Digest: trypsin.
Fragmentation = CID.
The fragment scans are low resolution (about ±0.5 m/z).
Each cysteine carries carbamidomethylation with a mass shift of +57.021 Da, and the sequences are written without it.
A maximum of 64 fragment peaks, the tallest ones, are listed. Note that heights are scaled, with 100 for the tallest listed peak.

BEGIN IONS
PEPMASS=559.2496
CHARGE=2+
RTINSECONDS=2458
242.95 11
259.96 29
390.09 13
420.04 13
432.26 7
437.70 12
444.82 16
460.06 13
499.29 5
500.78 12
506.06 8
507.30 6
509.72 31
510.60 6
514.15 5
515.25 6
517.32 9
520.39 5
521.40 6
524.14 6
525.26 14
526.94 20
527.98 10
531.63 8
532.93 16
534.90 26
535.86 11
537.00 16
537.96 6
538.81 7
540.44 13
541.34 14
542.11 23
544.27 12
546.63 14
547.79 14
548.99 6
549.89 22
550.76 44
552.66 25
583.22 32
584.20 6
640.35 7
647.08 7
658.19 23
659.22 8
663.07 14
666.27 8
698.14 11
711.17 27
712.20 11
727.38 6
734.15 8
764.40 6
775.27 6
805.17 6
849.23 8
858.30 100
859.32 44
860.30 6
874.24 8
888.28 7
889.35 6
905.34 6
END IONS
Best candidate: VCFQYMNR
Assignment confidence: confident, 99%
Modified residues: only the fixed ones
Calculated monoisotopic mass: 1116.4845 Da
Mass error: +0.2 ppm
Neutral mass: 1116.485 Da
Residues the ladder does not order: M6-R8
Labelled peaks: y3 420.04, y4 583.22, y5 711.17, y6 858.30, y7^2 509.72, b2 259.96, b5 698.14, y4 13C 584.20, y5 13C 712.20, y6 13C 859.32